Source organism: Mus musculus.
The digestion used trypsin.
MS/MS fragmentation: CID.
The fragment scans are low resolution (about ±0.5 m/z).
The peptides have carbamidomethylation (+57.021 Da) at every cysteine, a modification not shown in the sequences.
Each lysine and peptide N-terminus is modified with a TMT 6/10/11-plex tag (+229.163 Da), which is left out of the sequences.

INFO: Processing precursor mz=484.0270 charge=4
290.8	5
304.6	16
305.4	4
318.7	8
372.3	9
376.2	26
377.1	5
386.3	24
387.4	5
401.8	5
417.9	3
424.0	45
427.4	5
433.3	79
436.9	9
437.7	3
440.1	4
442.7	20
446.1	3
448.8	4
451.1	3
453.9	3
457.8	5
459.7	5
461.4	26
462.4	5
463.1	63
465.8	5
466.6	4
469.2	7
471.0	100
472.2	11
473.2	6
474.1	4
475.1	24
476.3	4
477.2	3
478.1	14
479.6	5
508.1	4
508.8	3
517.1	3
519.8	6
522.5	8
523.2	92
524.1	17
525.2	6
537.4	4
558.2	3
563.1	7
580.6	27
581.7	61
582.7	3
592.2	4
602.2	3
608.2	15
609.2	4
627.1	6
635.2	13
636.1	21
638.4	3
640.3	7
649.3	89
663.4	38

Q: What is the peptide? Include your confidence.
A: LQHYFNQHIFK, 0.99

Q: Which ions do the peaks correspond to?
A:
304.6	b3++
376.2	y1
377.1	y1 M+1
386.3	b4++
433.3	b8+++
471.0	b9+++
523.2	y2
524.1	y2 M+1
580.6	b7++
581.7	y7++
608.2	b3
609.2	b3 M+1
649.3	b8++
663.4	y8++

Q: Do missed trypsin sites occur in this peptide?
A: Zero missed sites.